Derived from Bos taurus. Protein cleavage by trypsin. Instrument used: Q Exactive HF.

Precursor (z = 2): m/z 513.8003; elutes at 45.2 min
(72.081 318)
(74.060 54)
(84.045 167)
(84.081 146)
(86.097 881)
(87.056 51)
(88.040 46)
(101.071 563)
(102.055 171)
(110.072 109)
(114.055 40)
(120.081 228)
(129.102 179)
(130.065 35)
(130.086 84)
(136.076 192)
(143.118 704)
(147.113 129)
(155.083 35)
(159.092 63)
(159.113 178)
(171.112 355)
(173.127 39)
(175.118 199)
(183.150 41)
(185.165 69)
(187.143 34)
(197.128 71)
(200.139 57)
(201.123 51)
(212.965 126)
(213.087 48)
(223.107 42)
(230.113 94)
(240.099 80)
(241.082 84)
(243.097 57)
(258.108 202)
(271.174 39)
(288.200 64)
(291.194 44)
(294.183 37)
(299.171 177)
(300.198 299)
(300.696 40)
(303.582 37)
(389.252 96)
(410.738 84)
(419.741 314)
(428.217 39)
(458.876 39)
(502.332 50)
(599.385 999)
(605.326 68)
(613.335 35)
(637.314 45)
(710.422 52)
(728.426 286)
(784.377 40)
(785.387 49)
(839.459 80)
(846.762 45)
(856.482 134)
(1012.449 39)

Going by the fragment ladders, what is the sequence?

The precursor sits at m/z 513.8003 with charge 2+, so the neutral mass is 1025.586 Da.

Start at 19.018 (water plus a proton) and follow the y series from the C-terminus:
y1 175.118: +156.100 = R
y2 288.200: +113.082 = L/I
y3 389.252: +101.052 = T
y4 502.332: +113.080 = L/I
y5 599.385: +97.053 = P
y6 728.426: +129.041 = E
y7 856.482: +128.056 = Q
Gap from the last y ion to MH+: 170.11 = a gap that may be A + V, or G + L/I (this step gives no order)

b ladder, starting at 1.007 for a proton, read from the N-terminus:
b2 171.112: +170.105 = a gap that may be A + V, or G + L/I (this step gives no order)
b3 299.171: +128.059 = Q
b4 428.217: +129.046 = E

So far the sequence reads <gap 170.105>QEPLTLR, with masses in place of the unread parts. Mass does not tell L from I, so L stands for either.

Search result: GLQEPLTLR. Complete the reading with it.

Gap 170.105 -> GL (170.106)
The whole peptide comes to 1025.587 Da, against 1025.586 measured.

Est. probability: 99%
Fragment matches: {"y1": 175.12, "y2": 288.20, "y3": 389.25, "y4": 502.33, "y5": 599.39, "y5++": 300.20, "y6": 728.43, "y7": 856.48, "b2": 171.11, "b3": 299.17, "b4": 428.22, "y5-H2O++": 291.19, "y6-H2O": 710.42, "y7-NH3": 839.46, "y7-H2O++": 419.74, "a2": 143.12, "a3": 271.17, "int(QE-CO)": 230.11, "int(QE-H2O)": 240.10, "int(QE)": 258.11, "imm T": 74.06, "imm E-H2O": 84.05, "imm L/I": 86.10, "imm Q": 101.07, "imm E": 102.06}